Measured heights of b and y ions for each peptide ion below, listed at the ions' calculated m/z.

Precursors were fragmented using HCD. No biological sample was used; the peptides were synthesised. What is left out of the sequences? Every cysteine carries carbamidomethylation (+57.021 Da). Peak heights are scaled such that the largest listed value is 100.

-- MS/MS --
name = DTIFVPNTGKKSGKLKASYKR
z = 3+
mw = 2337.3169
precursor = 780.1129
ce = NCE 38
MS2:
(1450.885 2) y13+
(1393.864 1) y12+
(1265.769 18) y11+
(1137.674 30) y10+
(1050.642 13) y9+
(1005.086 5) y18++
(993.620 6) y8+
(931.552 12) y17++
(882.018 100) y16++
(865.525 14) y7+
(833.492 13) y15++
(776.470 16) y14++
(752.441 14) y6+
(725.946 9) y13++
(697.436 3) y12++
(633.388 6) y11++
(624.346 15) y5+
(569.341 3) y10++
(553.309 8) y4+
(477.234 11) b4+
(466.277 3) y3+
(330.166 36) b3+
(303.214 3) y2+
(217.082 23) b2+
(175.119 28) y1+

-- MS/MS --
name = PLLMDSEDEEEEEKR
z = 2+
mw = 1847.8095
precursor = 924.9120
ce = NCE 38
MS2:
(1751.764 3) y14+
(1638.680 16) y13+
(1525.596 31) y12+
(1394.555 27) y11+
(1279.528 34) y10+
(1192.496 9) y9+
(1063.454 20) y8+
(948.427 27) y7+
(819.384 11) y6+
(690.342 11) y5+
(570.296 4) b5+
(561.299 10) y4+
(455.269 4) b4+
(432.257 10) y3+
(324.228 31) b3+
(303.214 23) y2+
(211.144 100) b2+
(175.119 28) y1+

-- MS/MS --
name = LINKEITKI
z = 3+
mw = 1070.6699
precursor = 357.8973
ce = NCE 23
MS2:
(845.509 9) y7+
(812.488 1) b7+
(731.466 10) y6+
(603.371 14) y5+
(598.356 6) b5+
(479.800 100) y8++
(474.329 10) y4+
(470.795 7) b8++
(469.313 2) b4+
(423.258 100) y7++
(366.237 6) y6++
(361.245 13) y3+
(356.224 2) b6++
(341.218 1) b3+
(299.682 2) b5++
(260.197 8) y2+
(237.668 1) y4++
(227.175 9) b2+
(132.102 6) y1+

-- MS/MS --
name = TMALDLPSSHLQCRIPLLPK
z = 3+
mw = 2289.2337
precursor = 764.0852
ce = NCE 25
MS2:
(1029.580 57) y18++
(1024.045 10) b18++
(994.062 29) y17++
(967.503 8) b17++
(937.519 58) y16++
(880.006 34) y15++
(823.464 100) y14++
(774.938 4) y13++
(742.380 3) b7+
(731.422 3) y12++
(687.906 2) y11++
(647.827 1) b12++
(645.328 10) b6+
(567.386 2) y5+
(532.244 20) b5+
(417.217 7) b4+
(357.250 2) y3+
(304.133 50) b3+
(244.166 19) y2+
(233.095 44) b2+
(147.113 3) y1+

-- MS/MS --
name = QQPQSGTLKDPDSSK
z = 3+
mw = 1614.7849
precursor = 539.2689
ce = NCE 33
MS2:
(1134.564 6) y11+
(889.463 4) y8+
(776.378 9) y7+
(680.341 92) y13++
(648.284 11) y6+
(631.815 10) y12++
(567.786 15) y11++
(533.257 100) y5+
(524.269 7) y10++
(445.235 5) y8++
(388.693 4) y7++
(321.177 12) y3+
(257.124 12) b2+
(234.145 6) y2+
(147.113 14) y1+

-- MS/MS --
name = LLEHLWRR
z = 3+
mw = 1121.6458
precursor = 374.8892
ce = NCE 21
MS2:
(630.383 1) y4+
(517.299 1) y3+
(505.288 95) y7++
(493.277 1) b4+
(474.774 1) b7++
(448.746 100) y6++
(384.225 15) y5++
(356.218 1) b3+
(315.695 1) y4++
(259.153 1) y3++
(227.175 7) b2+
(175.119 3) y1+

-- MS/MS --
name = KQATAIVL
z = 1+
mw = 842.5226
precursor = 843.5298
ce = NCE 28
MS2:
(715.435 2) y7+
(712.435 93) b7+
(613.367 100) b6+
(587.376 1) y6+
(500.283 34) b5+
(429.246 13) b4+
(328.198 13) b3+
(257.161 4) b2+

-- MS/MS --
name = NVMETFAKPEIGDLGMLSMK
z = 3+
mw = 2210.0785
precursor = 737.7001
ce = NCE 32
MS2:
(1489.775 7) y14+
(1418.738 8) y13+
(1290.643 100) y12+
(1193.590 4) y11+
(1064.548 11) y10+
(999.491 47) y18++
(951.464 24) y9+
(933.971 16) y17++
(894.442 4) y8+
(869.449 23) y16++
(818.925 8) y15++
(779.415 19) y7+
(745.391 7) y14++
(709.873 12) y13++
(666.331 15) y6+
(645.825 16) y12++
(609.310 3) y5+
(478.269 9) y4+
(474.202 3) b4+
(365.185 13) y3+
(345.159 14) b3+
(278.153 8) y2+
(214.119 62) b2+
(147.113 8) y1+

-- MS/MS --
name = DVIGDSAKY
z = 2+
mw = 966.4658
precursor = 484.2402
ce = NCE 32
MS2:
(753.378 83) y7+
(640.294 100) y6+
(587.267 1) b6+
(583.272 14) y5+
(500.235 1) b5+
(468.245 20) y4+
(385.208 1) b4+
(381.213 8) y3+
(377.193 5) y7++
(328.187 3) b3+
(310.176 46) y2+
(215.103 69) b2+
(182.081 7) y1+

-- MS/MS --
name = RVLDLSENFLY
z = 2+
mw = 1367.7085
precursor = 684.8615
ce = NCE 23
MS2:
(1187.642 21) b10+
(1074.558 100) b9+
(927.489 44) b8+
(885.435 1) y7+
(813.446 8) b7+
(772.351 1) y6+
(684.404 8) b6+
(597.372 11) b5+
(594.325 30) b10++
(556.277 1) y4+
(537.783 95) b9++
(484.288 4) b4+
(464.248 21) b8++
(442.234 3) y3+
(407.227 1) b7++
(369.261 3) b3+
(342.706 1) b6++
(295.165 28) y2+
(256.177 1) b2+
(182.081 17) y1+

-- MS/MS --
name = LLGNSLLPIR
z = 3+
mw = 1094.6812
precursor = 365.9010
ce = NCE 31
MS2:
(869.520 2) y8+
(698.456 2) y6+
(598.356 2) b6+
(498.340 18) y4+
(485.272 3) b5+
(385.256 100) y3+
(288.203 12) y2+
(227.175 8) b2+
(193.132 18) y3++
(175.119 37) y1+

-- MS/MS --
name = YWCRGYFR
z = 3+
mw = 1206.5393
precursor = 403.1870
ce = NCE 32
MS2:
(723.303 3) b5+
(542.272 21) y4+
(522.745 100) y7++
(485.251 3) y3+
(429.706 80) y6++
(350.150 1) b2+
(349.690 5) y5++
(322.187 5) y2+
(175.119 24) y1+

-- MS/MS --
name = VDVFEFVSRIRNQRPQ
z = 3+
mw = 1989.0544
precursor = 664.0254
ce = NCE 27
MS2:
(946.000 20) y15++
(888.487 25) y14++
(838.953 18) y13++
(765.418 33) y12++
(700.897 42) y11++
(642.332 25) y5+
(314.171 41) b3+
(244.129 100) y2+
(215.103 45) b2+
(147.076 89) y1+